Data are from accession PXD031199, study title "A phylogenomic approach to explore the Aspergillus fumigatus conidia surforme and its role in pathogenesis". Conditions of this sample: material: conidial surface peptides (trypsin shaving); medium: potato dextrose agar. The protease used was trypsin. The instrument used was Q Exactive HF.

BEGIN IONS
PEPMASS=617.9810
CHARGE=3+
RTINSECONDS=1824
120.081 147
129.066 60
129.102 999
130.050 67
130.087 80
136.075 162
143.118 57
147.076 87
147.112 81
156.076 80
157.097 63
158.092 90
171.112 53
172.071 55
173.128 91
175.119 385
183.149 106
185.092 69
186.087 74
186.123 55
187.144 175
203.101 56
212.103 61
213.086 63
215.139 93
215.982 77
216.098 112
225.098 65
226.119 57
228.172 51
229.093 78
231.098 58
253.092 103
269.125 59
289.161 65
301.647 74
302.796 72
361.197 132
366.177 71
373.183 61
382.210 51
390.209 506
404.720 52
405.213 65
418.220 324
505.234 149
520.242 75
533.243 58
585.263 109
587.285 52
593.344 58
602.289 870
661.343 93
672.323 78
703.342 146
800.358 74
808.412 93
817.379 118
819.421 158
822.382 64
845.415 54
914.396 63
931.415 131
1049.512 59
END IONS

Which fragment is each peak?
175.119	y(1)
289.161	y(2)
390.209	y(3)
505.234	y(4)
602.289	y(5)
301.647	y(5)^2
703.342	y(6)
817.379	y(7)
931.415	y(8)
228.172	b(2)
593.344	b(5)
404.720	b(7)^2
158.092	y(1)-NH3
373.183	y(3)-NH3
585.263	y(5)-NH3
800.358	y(7)-NH3
914.396	y(8)-NH3
366.177	int LDH

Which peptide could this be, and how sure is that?
* KVLDHNTLNNTPDTNR [very high, 99%]

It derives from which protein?
non-specific serine/threonine protein kinase (IFM46972_07826, A0A8H3S117, Aspergillus udagawae), residues 360 to 375; the same sequence is also encoded elsewhere (other genes: 5).

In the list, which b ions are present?
b2, b5 and b7.

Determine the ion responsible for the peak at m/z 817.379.
Peak m/z 817.379 -> y(7): the last 7 residues (NTPDTNR), charge 1+.

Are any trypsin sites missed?
1, namely after K1.